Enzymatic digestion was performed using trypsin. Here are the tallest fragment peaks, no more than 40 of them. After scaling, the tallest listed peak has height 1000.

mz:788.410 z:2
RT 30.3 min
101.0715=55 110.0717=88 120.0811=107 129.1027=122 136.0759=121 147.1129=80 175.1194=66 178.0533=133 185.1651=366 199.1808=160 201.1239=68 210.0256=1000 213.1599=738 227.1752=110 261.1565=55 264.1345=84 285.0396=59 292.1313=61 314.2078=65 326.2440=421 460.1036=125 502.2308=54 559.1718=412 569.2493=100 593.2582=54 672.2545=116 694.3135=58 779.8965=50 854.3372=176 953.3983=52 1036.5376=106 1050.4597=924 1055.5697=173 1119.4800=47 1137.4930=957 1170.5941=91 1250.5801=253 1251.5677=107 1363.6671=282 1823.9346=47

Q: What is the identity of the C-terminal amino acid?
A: Lysine, i.e. K.

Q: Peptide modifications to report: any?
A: Yep: carbamidomethylation on C8.

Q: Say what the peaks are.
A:
mz,ion
147.1129,y1 +K
593.2582,y5
694.3135,y6 +T
854.3372,y7 +C(+57.02)
953.3983,y8 +V
1050.4597,y9 +P
1137.4930,y10 +S
569.2493,y10++
1250.5801,y11 +I
1363.6671,y12 +L
213.1599,b2 +IV
326.2440,b3 +L
129.1027,y1-H2O
1119.4800,y10-H2O
185.1651,a2
779.8965,precursor-NH3++
199.1808,int(LI-CO)
201.1239,int(IS)
227.1752,int(LI)
314.2078,int(LIS)

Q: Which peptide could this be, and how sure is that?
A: IVLISPVC(+57.02)TMEGEK, very high, 99%

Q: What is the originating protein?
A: protein-synthesizing GTPase (ACA1_385380, L8H955), residues 438 to 451.